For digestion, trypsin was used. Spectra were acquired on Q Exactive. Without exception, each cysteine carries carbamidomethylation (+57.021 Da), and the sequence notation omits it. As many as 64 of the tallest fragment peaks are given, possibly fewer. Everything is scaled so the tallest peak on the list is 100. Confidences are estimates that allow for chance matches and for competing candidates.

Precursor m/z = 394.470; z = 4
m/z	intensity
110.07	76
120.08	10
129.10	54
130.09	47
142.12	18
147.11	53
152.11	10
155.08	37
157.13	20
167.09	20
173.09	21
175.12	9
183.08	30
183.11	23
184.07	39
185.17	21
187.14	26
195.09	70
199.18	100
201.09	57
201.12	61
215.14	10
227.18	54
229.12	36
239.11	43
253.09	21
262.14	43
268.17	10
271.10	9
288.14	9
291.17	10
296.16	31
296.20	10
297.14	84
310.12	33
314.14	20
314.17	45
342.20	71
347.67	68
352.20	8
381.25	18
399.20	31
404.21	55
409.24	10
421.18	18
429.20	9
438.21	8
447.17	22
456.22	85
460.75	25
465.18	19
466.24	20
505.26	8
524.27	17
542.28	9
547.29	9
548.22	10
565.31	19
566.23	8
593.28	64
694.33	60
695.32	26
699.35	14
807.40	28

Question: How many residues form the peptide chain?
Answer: Its length is 14 residues.

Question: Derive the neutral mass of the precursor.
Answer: Taking the proton mass 1.00728 off the m/z and then multiplying by 4 gives 1573.851 Da.

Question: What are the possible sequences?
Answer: EALLDLLLTHGHDK
Estimated probability: 99%

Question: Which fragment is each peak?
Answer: y1 = 147.11; y2 = 262.14; y3 = 399.20; y4 = 456.22; y5 = 593.28; y5^2 = 297.14; y6 = 694.33; y6^2 = 347.67; y7 = 807.40; y7^2 = 404.21; y8^2 = 460.75; b2 = 201.09; b3 = 314.17; b5 = 542.28; y1-H2O = 129.10; y1-NH3 = 130.09; y4-H2O = 438.21; y5-H2O^2 = 288.14; b2-H2O = 183.08; b3-H2O = 296.16; b4-H2O = 409.24; b5-H2O = 524.27; a2 = 173.09; int. HG-CO = 167.09; int. LT-CO = 187.14; int. HG = 195.09; int. LL-CO = 199.18; int. LD-CO = 201.12; int. LT = 215.14; int. LL = 227.18; int. LD = 229.12; int. TH = 239.11; int. HD = 253.09; int. GHD = 310.12; int. LLD = 342.20; int. LTH = 352.20; int. HGHD = 447.17; imm H = 110.07